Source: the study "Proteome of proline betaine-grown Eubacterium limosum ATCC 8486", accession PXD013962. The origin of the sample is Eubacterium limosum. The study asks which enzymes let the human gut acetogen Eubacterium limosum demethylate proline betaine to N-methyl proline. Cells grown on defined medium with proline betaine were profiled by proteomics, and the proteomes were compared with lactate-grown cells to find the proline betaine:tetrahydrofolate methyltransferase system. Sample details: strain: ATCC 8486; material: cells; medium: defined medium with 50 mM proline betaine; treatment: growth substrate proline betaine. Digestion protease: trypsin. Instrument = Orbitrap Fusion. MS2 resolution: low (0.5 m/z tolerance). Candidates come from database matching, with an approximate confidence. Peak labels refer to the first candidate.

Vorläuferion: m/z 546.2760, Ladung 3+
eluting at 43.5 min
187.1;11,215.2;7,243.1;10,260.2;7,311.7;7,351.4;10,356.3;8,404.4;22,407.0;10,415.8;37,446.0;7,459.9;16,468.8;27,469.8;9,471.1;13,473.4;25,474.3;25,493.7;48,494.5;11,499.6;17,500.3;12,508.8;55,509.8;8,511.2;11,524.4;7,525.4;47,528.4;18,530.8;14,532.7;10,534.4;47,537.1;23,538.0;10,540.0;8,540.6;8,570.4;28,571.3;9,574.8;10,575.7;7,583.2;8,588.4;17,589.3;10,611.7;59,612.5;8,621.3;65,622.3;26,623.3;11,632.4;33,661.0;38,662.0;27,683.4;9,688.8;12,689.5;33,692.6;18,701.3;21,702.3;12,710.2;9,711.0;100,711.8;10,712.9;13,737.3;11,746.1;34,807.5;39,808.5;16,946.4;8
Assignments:
| m/z | ion |
|---|---|
| 243.1 | b2-H2O or y2-NH3 |
| 260.2 | y2 |
| 356.3 | b3-H2O |
| 404.4 | y7(2+) |
| 415.8 | b7(2+) |
| 468.8 | y8(2+) |
| 473.4 | b8(2+) |
| 474.3 | y4 |
| 508.8 | b9(2+) |
| 525.4 | y9(2+) |
| 540.6 | precursor-H2O(3+) |
| 570.4 | b5-H2O |
| 571.3 | b5-H2O M+1 |
| 574.8 | y10(2+) |
| 588.4 | b5 |
| 621.3 | y5 |
| 622.3 | y5 M+1 |
| 632.4 | y11(2+) |
| 683.4 | b6-H2O |
| 688.8 | y12(2+) |
| 692.6 | y6 |
| 701.3 | b6 |
| 702.3 | b6 M+1 |
| 746.1 | b13(2+) |
| 807.5 | y7 |
| 808.5 | y7 M+1 |
Peptide: EMLDVLEDAFDVLK, 99%
Elemental formula: C73H117N15O25S | Theoretical neutral mass: 1635.8066 Da | Precursor mass error: -0.2 ppm | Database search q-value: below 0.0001 | Measured neutral mass: 1635.806 Da